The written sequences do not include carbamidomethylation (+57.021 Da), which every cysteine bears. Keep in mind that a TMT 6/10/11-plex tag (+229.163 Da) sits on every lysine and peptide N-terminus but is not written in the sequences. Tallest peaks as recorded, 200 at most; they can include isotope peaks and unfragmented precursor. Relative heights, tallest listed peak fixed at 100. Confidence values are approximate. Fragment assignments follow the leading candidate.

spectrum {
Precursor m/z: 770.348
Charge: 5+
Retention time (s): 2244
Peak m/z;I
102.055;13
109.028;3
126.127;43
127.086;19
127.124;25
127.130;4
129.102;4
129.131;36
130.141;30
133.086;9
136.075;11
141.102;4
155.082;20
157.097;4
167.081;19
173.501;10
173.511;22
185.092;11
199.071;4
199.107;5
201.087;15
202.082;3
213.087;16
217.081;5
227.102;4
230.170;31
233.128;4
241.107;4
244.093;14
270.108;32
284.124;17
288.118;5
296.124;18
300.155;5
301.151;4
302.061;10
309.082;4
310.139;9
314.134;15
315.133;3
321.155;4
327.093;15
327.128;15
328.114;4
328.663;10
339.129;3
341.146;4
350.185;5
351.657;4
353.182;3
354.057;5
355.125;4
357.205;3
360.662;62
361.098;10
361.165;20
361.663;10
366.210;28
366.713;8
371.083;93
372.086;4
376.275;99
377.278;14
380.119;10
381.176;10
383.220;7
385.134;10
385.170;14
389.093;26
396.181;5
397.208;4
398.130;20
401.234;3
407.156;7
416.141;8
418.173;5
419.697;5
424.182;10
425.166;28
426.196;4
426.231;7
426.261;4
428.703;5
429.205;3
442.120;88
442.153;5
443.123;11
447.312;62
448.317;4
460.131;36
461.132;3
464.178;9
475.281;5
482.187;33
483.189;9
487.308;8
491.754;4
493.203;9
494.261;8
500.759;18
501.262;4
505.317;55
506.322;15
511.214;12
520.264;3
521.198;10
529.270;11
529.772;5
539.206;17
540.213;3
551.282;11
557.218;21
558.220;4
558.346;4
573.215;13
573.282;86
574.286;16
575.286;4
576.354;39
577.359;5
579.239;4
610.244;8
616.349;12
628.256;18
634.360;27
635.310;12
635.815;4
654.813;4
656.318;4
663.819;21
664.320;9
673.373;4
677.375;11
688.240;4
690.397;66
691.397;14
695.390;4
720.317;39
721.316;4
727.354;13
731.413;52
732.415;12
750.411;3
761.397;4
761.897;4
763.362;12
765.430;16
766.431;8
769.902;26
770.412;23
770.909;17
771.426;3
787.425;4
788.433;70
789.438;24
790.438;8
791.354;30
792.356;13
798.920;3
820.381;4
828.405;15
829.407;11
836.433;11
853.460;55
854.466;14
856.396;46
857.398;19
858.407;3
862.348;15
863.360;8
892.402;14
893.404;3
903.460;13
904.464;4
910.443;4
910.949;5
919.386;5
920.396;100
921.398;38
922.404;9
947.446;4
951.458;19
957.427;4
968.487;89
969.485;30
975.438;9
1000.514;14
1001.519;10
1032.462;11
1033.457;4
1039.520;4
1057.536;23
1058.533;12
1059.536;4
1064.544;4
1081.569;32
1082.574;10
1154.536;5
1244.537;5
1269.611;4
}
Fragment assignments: 920.396 = b8, 376.275 = y1, 573.282 = b5, 788.433 = y5, 505.317 = y2, 731.413 = y4, 856.396 = b8-CH4SO, 126.127 = reporter ion, 720.317 = b6, 921.398 = b8 isotope, 129.131 = reporter ion, 482.187 = internal PPDDG, 270.108 = internal DGP, 230.170 = whole tag, 130.141 = reporter ion, 791.354 = b7, 425.166 = internal PPDD, 366.210 = y4++, 634.360 = y3, 127.124 = reporter ion, 789.438 = y5 isotope, 1057.536 = y8, 557.218 = internal PSEAGD, 663.819 = y11++, 857.398 = b8-CH4SO isotope, 500.759 = y7++, 296.124 = internal EPS-H2O, 284.124 = internal DAP, 539.206 = internal PDGPDG, 574.286 = b5 isotope, 327.128 = internal GPDG, 314.134 = internal EPS, 506.322 = y2 isotope, 385.170 = internal AEPS, 892.402 = a8, 1000.514 = y7, 244.093 = internal AGD, 377.278 = y1 isotope, 903.460 = y6, 792.356 = b7 isotope, 727.354 = b7-CH4SO, 102.055 = imm E, 1058.533 = y8 isotope, 732.415 = y4 isotope, 763.362 = a7, 635.310 = y10++, 616.349 = y3-H2O, 529.270 = y8++, 551.282 = internal PPGELG, 385.134 = internal PDDG, 1001.519 = y7 isotope, 381.176 = internal DAPP, 310.139 = internal PPD, 922.404 = b8 2nd isotope, 664.320 = y11++ isotope, 483.189 = internal PPDDG isotope, 790.438 = y5 2nd isotope, 487.308 = y2-H2O, 494.261 = internal PPGEL, 366.713 = y4++ isotope, 383.220 = b3-H2O, 300.155 = internal GEL, 910.949 = y16++ isotope, 288.118 = internal SEA, 529.772 = y8++ isotope, 904.464 = y6 isotope, 328.114 = internal PDD, 910.443 = y16++, 1269.611 = y10, 491.754 = y7-H2O++, 654.813 = y11-H2O++, 1059.536 = y8 2nd isotope, 558.220 = internal PSEAGD isotope, 579.239 = internal PPDDGP, 397.208 = internal PGEL, 501.262 = y7++ isotope, 341.146 = internal GDAP, 1039.520 = y8-H2O, 656.318 = b6-CH4SO, 721.316 = b6 isotope, 575.286 = b5 2nd isotope, 127.130 = reporter ion, 635.815 = y10++ isotope, 401.234 = b3, 858.407 = b8-CH4SO 2nd isotope, 540.213 = internal PDGPDG isotope, 357.205 = y4-H2O++, 520.264 = y8-H2O++, 893.404 = a8 isotope
Peptide matches:
1. GGGGDM(+15.99)AEPSEAGDAPPDDGPPGELGPDGPDGPEEK (prob. 0.90)
Mods: oxidation on M6
Calculated monoisotopic mass: 3846.7056 Da
Explained intensity: 51%
Bond coverage: 16 of 35
Protein's organism: Homo sapiens
Stretches of unproven order: G1-G3, G4-D5, P9-G20, P21-L25, P27-D28

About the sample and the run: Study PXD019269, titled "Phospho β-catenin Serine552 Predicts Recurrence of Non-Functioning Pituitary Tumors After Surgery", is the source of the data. The sample was taken from Homo sapiens. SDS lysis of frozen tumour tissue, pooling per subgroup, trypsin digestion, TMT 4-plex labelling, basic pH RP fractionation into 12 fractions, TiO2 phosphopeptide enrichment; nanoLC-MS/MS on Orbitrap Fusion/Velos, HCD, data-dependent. Sample conditions: material: pituitary tumour tissue; clinical group: non-functioning pituitary tumour; extract: TiO2 phosphopeptide enrichment; tmt channels: non-invasive/non-recurrent (126), invasive (127, 129), recurrent (130); fraction: bRPLC fraction 12. The protease here was trypsin. Peptide fragmentation: HCD.